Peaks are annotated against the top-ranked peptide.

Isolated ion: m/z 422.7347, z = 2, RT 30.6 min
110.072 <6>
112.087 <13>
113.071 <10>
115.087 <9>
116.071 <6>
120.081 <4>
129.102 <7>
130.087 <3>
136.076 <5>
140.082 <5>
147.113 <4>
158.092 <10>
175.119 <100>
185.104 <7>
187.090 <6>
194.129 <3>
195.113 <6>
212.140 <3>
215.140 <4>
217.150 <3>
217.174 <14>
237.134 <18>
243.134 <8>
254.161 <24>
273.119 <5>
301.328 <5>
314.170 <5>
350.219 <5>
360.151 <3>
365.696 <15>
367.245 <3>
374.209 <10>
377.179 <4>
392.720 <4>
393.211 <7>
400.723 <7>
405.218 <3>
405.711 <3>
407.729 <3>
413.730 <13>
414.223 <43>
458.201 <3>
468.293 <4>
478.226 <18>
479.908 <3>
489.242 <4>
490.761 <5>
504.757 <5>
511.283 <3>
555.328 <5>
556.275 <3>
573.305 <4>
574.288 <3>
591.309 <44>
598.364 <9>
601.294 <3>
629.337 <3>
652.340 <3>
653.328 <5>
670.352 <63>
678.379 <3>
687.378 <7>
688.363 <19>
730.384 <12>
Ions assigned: 175.119 y1, 377.179 y3, 478.226 y4, 591.309 y5, 374.209 y6^2, 254.161 b2, 367.245 b3, 468.293 b4, 555.328 b5, 670.352 b6, 158.092 y1-NH3, 273.119 y2-NH3, 360.151 y3-NH3, 573.305 y5-H2O, 574.288 y5-NH3, 730.384 y6-NH3, 365.696 y6-NH3^2, 237.134 b2-NH3, 350.219 b3-NH3, 652.340 b6-H2O, 653.328 b6-NH3, 413.730 precursor-H2O^2, 414.223 precursor-NH3^2, 215.140 internal IT, 112.087 immonium R-NH3
Peptide: PRITSDR
How sure: 0.99
Calculated monoisotopic mass: 843.4563 Da
Error: -1.7 ppm
Explained intensity: 66%
Cleavages seen: 6 of 6
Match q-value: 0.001
Neutral mass: 843.455 Da
Residues whose order the peaks leave open: none

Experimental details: Derived from Mus musculus. Recorded for this sample: strain: C57BL/10J; extract: SDS lysate, MED FASP LysC and trypsin digest. The digestion used trypsin. Mass spectrometer: Q Exactive HF. Fragmentation method: HCD.